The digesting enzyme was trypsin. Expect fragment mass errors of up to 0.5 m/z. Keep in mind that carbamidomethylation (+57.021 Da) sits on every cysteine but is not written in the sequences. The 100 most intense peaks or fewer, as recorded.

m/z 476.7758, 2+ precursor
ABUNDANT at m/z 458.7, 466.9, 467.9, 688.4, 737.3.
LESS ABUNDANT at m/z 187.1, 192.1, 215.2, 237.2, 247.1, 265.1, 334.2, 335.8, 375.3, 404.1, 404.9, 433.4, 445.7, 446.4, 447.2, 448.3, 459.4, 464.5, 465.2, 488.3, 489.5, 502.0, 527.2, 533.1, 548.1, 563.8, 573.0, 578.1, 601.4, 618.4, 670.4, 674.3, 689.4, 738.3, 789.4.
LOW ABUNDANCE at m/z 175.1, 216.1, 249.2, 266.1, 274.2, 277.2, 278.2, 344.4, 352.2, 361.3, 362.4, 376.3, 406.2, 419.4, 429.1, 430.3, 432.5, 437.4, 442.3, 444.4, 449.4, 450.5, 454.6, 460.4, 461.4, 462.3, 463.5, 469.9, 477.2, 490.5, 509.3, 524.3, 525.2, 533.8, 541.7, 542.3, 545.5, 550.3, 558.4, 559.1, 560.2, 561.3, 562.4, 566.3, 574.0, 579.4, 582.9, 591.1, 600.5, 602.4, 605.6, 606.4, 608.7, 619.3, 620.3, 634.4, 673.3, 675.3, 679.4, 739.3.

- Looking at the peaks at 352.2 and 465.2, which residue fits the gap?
  The interval measures 113.0 and matches leucine or isoleucine (L/I), residue mass 113.1.

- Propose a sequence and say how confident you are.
  YTSLITVR
Certainty: firm

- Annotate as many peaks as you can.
  175.1 (y1 +R), 274.2 (y2 +V), 375.3 (y3 +T), 488.3 (y4 +I), 601.4 (y5 +L), 688.4 (y6 +S), 789.4 (y7 +T), 265.1 (b2 +YT), 352.2 (b3 +S), 465.2 (b4 +L), 679.4 (b6 +IT), 670.4 (y6-H2O), 335.8 (y6-H2O 2+), 247.1 (b2-H2O), 447.2 (b4-H2O), 237.2 (a2), 467.9 (p-H2O 2+), 376.3 (y3 isotope), 489.5 (y4 isotope), 602.4 (y5 isotope), 689.4 (y6 isotope)